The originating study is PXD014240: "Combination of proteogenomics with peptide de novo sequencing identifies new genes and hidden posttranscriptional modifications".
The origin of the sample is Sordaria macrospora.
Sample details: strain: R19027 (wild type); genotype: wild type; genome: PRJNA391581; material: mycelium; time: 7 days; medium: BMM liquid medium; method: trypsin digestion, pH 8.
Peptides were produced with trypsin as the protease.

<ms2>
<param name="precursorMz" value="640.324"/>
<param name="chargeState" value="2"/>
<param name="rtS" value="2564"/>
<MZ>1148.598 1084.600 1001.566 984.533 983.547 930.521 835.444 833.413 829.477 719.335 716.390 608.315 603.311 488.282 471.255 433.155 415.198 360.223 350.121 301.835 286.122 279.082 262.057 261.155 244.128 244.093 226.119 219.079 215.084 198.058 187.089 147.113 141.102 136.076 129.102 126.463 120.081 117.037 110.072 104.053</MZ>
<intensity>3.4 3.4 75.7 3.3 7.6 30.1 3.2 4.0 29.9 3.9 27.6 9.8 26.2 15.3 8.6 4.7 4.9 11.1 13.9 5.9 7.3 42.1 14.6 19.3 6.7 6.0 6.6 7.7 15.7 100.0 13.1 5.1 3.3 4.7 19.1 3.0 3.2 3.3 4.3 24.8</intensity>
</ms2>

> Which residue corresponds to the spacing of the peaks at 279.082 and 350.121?
It works out to 71.039, which fits alanine (A) (residue mass 71.037).

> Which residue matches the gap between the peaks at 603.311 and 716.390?
A difference of 113.079 is observed; it matches leucine or isoleucine (L/I), residue mass 113.084.

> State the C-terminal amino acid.
Lysine (K)

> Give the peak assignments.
[(147.11, "y1 +K"), (261.16, "y2 +N"), (360.22, "y3 +V"), (488.28, "y4 +Q"), (603.31, "y5 +D"), (716.39, "y6 +L"), (829.48, "y7 +L"), (930.52, "y8 +T"), (1001.57, "y9 +A"), (1148.60, "y10 +M(+15.99)"), (279.08, "b2 +MM(+15.99)"), (350.12, "b3 +A"), (129.10, "y1-H2O"), (244.13, "y2-NH3"), (471.26, "y4-NH3"), (983.55, "y9-H2O"), (984.53, "y9-NH3"), (1084.60, "y10-CH4SO"), (215.08, "b2-CH4SO"), (286.12, "b3-CH4SO"), (433.16, "b4-H2O"), (219.08, "int(M(+15.99)A)"), (244.09, "int(DQ)"), (104.05, "imm. M")]

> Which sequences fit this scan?
MM(+15.99)ATLLDQVNK
Certainty: 98%

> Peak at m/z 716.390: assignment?
Assignment for m/z 716.390: y6, i.e. the last 6 residues (LDQVNK), charge 1+.

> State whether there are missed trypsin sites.
Missed cleavages: none.

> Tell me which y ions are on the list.
y1, y2, y3, y4, y5, y6, y7, y8, y9 and y10.